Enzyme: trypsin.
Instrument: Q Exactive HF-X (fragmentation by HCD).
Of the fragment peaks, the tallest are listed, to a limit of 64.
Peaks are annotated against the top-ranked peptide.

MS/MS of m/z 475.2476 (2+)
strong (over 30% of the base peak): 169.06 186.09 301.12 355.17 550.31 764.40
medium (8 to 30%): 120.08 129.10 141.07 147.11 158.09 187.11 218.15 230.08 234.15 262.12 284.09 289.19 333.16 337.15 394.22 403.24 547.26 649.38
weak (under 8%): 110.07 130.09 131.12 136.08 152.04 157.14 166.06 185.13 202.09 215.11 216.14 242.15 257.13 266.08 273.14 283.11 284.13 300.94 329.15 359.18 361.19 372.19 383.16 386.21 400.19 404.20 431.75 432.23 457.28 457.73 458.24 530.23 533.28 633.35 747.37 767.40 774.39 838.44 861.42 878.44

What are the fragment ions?
y1 at 147.11, y2 at 218.15, y3 at 289.19, y4 at 403.24, y5 at 550.31, y6 at 649.38, y7 at 764.40, y8 at 878.44, b2 at 186.09, b3 at 301.12, b4 at 400.19, b5 at 547.26, y1-H2O at 129.10, y1-NH3 at 130.09, y4-NH3 at 386.21, y5-NH3 at 533.28, y8-NH3 at 861.42, b2-NH3 at 169.06, b3-H2O at 283.11, b3-NH3 at 284.09, b4-NH3 at 383.16, b5-NH3 at 530.23, a2 at 158.09, a4 at 372.19, DV-CO internal at 187.11, ND-CO internal at 202.09, DV internal at 215.11, ND internal at 230.08, NAA internal at 257.13, FN internal at 262.12, NDV internal at 329.15, FNA internal at 333.16, VFN internal at 361.19, FNAA internal at 404.20, imm. F at 120.08

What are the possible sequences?
ANDVFNAAK (0.99)

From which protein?
Superoxide dismutase (CNY62_09125, A0A291KH79, Brochothrix thermosphacta), residues 195 to 203 (other genes whose proteins hold it: 1).